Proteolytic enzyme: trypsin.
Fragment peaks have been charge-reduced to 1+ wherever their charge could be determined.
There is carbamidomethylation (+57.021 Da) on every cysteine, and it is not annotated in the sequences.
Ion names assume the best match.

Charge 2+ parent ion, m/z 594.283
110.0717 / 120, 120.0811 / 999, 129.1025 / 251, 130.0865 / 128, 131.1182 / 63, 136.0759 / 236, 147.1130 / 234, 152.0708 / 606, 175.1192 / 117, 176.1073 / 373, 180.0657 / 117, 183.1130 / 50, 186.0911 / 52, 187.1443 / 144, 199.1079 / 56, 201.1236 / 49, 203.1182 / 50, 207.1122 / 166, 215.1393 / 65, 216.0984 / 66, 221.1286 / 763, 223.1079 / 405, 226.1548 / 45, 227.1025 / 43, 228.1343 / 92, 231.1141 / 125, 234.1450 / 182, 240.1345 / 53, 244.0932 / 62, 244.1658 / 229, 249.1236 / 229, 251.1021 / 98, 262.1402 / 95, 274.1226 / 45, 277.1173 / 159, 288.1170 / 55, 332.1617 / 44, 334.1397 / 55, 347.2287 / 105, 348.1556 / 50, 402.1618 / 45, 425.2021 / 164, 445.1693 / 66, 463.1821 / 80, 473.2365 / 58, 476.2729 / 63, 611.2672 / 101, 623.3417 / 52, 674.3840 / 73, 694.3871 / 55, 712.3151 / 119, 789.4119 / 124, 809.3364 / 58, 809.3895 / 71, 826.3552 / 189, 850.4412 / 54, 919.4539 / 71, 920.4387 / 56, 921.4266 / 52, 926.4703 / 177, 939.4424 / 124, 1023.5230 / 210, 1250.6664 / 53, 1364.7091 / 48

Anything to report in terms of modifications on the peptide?
No, there is none to report.

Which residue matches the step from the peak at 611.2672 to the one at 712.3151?
The peaks are 101.0479 apart, matching threonine (T) with residue mass 101.0477.

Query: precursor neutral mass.
Mass (neutral) 1186.551 Da, computed as (m/z − 1.00728) × 2.

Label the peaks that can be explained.
imm. F 120.08, a2 221.13, y1-H2O 129.10, imm. Y 136.08, y1 147.11, b2 249.12, y7 826.36, y3 425.20, internal TI-CO 187.14, y1-NH3 130.09, b2-H2O 231.11, y8 939.44, y6 712.32, y5 611.27, y2 262.14, internal IN 228.13, internal NT 216.10, internal TI 215.14, y7-NH3 809.34, internal TGE 288.12, y8-H2O 921.43, internal NTGE 402.16

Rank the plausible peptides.
FTINTGEYDK
Confidence: almost certain, 99%